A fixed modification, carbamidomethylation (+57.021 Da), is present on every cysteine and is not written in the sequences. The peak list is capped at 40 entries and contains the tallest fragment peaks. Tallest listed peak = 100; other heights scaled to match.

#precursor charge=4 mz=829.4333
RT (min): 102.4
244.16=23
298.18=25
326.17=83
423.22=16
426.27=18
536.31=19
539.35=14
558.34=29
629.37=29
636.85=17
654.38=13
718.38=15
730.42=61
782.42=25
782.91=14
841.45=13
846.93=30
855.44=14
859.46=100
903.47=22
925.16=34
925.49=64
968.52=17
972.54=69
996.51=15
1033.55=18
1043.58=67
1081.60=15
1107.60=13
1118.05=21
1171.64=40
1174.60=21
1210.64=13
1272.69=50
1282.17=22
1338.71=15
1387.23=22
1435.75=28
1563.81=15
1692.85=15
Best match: SQPDLPISKIDQWLEQYTQAIETAGRTPK isolated at M+1 (highly likely)
PTMs: none; Chemical formula: C147H233N39O48; Matched intensity: 90%
Fragment matches: 859.46 -> y(8); 326.17 -> internal-PDL; 972.54 -> y(9); 1043.58 -> y(10); 925.49 -> y(24)+++ iso1; 730.42 -> y(7); 1272.69 -> y(12); 1171.64 -> y(11); 925.16 -> y(24)+++; 846.93 -> y(15)++; 558.34 -> y(5); 629.37 -> y(6); 1435.75 -> y(13); 298.18 -> internal-PIS; 244.16 -> y(2); 1387.23 -> y(24)++; 1282.17 -> y(22)++; 903.47 -> y(16)++; 1174.60 -> y(20)++; 1118.05 -> y(19)++; 536.31 -> internal-PDLPI; 1033.55 -> y(27)+++; 426.27 -> internal-PISK; 636.85 -> y(12)++; 423.22 -> internal-PDLP; 1338.71 -> y(23)++; 1692.85 -> y(15); 996.51 -> y(17)++; 718.38 -> y(13)++; 1563.81 -> y(14); 539.35 -> internal-PISKI; 654.38 -> internal-PISKID; 841.45 -> y(8)-H2O

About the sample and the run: This sample is of Homo sapiens origin. Recorded for this sample: clinical group: rheumatoid arthritis; material: CD14+ monocytes; method: LC-MS/MS Q Exactive. Enzymatic digestion was performed using trypsin. MS/MS fragmentation: HCD.